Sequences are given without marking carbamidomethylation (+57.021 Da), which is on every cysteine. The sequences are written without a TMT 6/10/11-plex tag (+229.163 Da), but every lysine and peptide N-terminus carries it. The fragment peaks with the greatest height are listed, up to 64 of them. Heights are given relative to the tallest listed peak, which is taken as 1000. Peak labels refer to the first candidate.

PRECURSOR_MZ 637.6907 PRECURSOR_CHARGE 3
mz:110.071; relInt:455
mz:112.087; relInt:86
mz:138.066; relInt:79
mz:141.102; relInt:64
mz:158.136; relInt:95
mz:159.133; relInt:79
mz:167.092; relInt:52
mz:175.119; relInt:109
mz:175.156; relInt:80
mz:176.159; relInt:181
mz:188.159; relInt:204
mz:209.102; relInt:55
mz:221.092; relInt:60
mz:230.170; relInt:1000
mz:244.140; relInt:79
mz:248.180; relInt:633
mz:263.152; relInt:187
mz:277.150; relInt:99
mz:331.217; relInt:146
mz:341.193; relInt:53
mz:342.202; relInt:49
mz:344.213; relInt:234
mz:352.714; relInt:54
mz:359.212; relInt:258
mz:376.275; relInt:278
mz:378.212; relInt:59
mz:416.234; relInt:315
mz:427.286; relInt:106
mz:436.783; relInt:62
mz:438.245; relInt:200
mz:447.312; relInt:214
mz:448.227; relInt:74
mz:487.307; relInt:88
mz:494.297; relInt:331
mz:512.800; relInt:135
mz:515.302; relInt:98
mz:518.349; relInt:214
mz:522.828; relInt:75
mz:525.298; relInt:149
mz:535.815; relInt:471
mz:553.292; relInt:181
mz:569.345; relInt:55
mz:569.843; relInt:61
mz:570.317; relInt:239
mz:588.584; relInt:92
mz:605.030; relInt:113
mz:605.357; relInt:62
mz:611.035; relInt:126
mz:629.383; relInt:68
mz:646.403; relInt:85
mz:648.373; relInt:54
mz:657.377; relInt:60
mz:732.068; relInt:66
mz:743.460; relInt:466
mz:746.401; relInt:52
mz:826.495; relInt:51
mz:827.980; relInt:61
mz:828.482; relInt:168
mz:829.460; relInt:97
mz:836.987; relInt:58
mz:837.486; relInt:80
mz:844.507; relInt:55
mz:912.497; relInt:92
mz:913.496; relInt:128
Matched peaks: 376.275 y1 +K; 447.312 y2 +A; 518.349 y3 +A; 646.403 y4 +Q; 743.460 y5 +P; 359.212 b1 +E; 416.234 b2 +G; 515.302 b3 +V; 436.783 b4^2+ +K; 494.297 b5^2+ +D; 629.383 y4-NH3; 826.495 y6-H3PO4; 535.815 b6-H3PO4^2+; 648.373 b8-H3PO4^2+; 331.217 a1; 487.307 a3; 605.030 prec-H3PO4^3+; 230.170 whole tag
Top hit: EGVKDT(ph)PQAAK (confidence 99%)
Formula: C72[13C]12H143N17[15N]3O27P
Precursor mass error: +1.0 ppm
Matched intensity: 44%
Observed mass: 1910.050 Da
Stretches of unproven order: none

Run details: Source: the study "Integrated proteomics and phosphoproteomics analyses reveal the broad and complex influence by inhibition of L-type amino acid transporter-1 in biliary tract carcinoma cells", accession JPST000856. The sample is from Homo sapiens. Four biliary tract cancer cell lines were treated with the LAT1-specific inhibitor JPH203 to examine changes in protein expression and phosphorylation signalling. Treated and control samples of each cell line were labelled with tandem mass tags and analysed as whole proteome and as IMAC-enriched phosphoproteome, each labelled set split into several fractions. The digestion used trypsin. Instrument for these spectra: Q Exactive.